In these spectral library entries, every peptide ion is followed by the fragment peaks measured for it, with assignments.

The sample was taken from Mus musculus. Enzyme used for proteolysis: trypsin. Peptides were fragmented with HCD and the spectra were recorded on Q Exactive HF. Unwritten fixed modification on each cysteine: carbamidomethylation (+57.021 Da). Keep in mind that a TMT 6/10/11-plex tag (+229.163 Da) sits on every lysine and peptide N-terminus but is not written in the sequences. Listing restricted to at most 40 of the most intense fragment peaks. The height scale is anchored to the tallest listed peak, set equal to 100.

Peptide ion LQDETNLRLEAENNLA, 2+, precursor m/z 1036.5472
173.150	5	?
176.160	4	?
186.153	4	?
188.160	9	?
200.139	7	internal-NL-CO
213.196	12	?
213.202	5	?
228.135	4	internal-NL
229.093	5	internal-NN
229.167	4	?
230.170	100	cleaved tag
230.176	8	?
243.134	4	internal-LE
244.093	4	internal-QD
248.181	4	?
253.166	7	?
301.430	5	?
315.259	26	a1
343.254	30	b1
471.313	16	b2
514.355	4	?
586.340	45	b3
600.332	4	b8^2+
715.382	13	b4
816.430	8	b5
930.473	20	b6
1043.559	8	b7
1060.585	5	?
1182.632	13	b8-NH3
1239.629	4	y11-NH3
1357.705	6	y12
1486.749	17	y13
1601.778	6	y14
1712.810	5	y15-NH3
1729.831	7	y15
1842.917	6	?
1896.936	6	?
1913.955	9	?
1914.956	14	?
1917.966	8	?
Match confidence: secure

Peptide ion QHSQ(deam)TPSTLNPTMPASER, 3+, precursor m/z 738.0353
158.093	10	y1-NH3
167.082	20	internal-PS-H2O
169.097	10	internal-PA
171.113	23	internal-TP-CO
175.119	58	y1
181.097	20	internal-TP-H2O
185.092	9	internal-PS
199.108	19	internal-TP
217.082	8	internal-SQ(deam)
230.170	68	cleaved tag
248.181	77	?
248.187	10	?
250.119	35	?
268.129	27	?
301.428	78	?
330.234	9	a1
358.228	50	b1
376.275	9	?
382.167	8	?
384.695	17	?
385.171	9	internal-PASE
397.704	18	b5-H2O^2+
406.708	8	b5^2+
467.293	20	a2
495.287	52	b2
542.257	47	y5-NH3
559.283	93	y5
582.320	24	b3
680.245	16	?
683.367	16	a4
690.324	21	y6
711.361	71	b4
729.811	19	?
768.385	9	?
784.414	20	a5
791.370	24	y7
794.398	23	b5-H2O
812.410	63	b5
888.424	100	y8
1002.466	26	y9
Match confidence: secure

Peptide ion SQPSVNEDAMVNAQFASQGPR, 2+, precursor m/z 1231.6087
138.055	8	?
158.092	7	y1-NH3
167.082	8	?
175.119	11	y1
230.170	100	cleaved tag
230.176	10	?
248.181	24	?
255.145	9	y2-NH3
272.172	8	y2
289.208	8	a1
299.192	6	?
301.422	72	?
301.433	33	?
312.166	10	y3-NH3
317.202	60	b1
329.192	6	y3
334.229	10	?
376.276	20	?
417.265	33	a2
427.250	9	b2-H2O
445.260	76	b2
447.312	9	?
544.284	8	y5
601.352	10	a4
615.322	9	y6
629.346	30	b4
700.419	19	a5
728.413	16	b5
730.848	7	?
730.888	21	?
730.918	8	?
776.437	7	?
961.482	7	y9
1075.525	8	y10
1086.533	9	b8
1157.562	19	b9
1174.593	8	y11
1288.607	6	b10
1376.672	28	y13
2017.934	11	y19
Match confidence: secure